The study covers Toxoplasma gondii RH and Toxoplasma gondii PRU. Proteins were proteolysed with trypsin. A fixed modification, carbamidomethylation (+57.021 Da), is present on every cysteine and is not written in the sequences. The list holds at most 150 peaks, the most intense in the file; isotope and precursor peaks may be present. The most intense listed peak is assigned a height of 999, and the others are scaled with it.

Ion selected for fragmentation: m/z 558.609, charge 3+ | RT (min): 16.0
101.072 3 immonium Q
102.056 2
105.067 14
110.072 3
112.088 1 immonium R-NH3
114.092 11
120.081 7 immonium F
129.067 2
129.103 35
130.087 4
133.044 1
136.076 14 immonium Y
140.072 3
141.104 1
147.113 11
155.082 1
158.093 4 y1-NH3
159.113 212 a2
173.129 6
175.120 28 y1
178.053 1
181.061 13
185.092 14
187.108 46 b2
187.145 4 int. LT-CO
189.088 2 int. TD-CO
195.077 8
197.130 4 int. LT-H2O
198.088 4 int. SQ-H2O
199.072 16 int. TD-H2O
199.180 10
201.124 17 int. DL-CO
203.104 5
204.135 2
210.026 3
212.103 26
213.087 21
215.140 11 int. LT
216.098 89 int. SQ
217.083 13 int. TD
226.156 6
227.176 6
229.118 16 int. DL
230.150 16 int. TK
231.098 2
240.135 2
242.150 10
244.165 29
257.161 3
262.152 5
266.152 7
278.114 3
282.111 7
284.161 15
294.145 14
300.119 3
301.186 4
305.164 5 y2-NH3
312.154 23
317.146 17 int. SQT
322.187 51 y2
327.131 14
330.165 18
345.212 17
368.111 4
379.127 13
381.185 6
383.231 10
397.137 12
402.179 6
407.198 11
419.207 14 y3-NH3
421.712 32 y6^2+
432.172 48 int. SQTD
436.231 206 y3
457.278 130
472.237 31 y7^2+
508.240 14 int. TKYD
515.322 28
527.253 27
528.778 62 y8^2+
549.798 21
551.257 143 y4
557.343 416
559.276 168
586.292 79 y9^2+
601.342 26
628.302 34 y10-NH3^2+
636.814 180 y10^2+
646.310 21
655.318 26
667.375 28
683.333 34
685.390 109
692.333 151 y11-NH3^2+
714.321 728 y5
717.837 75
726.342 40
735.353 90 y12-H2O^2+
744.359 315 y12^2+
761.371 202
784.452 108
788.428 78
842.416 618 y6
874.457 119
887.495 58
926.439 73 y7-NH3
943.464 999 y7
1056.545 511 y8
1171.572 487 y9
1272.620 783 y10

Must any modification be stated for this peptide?
Modifications to report: none.

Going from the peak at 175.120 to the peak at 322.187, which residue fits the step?
The gap is 147.067, which matches phenylalanine (F), residue mass 147.068.

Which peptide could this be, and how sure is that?
1. SVSQTDLTKYDNFR (prob. 0.99)
Likely interfering peptide: ETVVEVPNVK/2 at m/z 557.31, with y1 (147.113), b2 (231.098), b3 (330.165), y4 (457.278), y6 (685.390), y7 (784.452)